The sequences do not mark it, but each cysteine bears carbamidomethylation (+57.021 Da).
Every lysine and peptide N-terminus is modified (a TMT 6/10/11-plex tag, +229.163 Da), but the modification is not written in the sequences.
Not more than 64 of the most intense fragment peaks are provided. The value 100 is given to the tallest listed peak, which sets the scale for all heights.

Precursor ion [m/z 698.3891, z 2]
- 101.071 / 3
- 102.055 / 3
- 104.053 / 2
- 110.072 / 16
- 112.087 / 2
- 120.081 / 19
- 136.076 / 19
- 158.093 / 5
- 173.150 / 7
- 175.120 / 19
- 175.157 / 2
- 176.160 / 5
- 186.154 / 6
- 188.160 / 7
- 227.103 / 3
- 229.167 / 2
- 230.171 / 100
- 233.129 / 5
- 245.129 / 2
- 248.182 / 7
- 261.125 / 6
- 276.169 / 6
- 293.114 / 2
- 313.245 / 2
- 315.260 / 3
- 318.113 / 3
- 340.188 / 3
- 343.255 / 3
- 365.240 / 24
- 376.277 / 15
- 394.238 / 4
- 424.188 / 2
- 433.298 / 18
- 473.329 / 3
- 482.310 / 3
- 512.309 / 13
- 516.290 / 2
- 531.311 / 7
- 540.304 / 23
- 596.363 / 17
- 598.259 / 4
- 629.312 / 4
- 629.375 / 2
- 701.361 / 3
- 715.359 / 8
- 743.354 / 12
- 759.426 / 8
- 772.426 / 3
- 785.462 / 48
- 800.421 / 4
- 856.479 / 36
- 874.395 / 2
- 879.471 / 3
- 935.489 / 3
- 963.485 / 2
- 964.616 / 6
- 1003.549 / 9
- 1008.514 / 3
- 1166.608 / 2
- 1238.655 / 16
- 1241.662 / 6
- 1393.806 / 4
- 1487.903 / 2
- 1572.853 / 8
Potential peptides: {"YFPYYGK": 0.99}
Modified residues: only the fixed ones
Formula: C65[13C]8H100N10[15N]2O15
Theoretical neutral mass: 1394.7640 Da
Error: -0.3 ppm
Backbone bonds with an ion: 6 of 6
Precursor neutral mass: 1394.764 Da
Fragment annotation: 376.277 -> y1, 433.298 -> y2, 596.363 -> y3, 759.426 -> y4, 856.479 -> y5, 1003.549 -> y6, 540.304 -> b2, 800.421 -> b4, 963.485 -> b5, 365.240 -> a1, 512.309 -> a2, 772.426 -> a4, 935.489 -> a5, 424.188 -> PYY internal, 120.081 -> immonium F, 136.076 -> immonium Y, 230.171 -> whole tag

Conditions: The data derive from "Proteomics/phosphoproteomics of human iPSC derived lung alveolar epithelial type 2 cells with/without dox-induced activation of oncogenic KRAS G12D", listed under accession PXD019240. Organism of origin: Homo sapiens. Enzyme: trypsin. The instrument used was Q Exactive HF-X. The peak lists were processed by MaxQuant, which moves fragments of known charge to their 1+ m/z.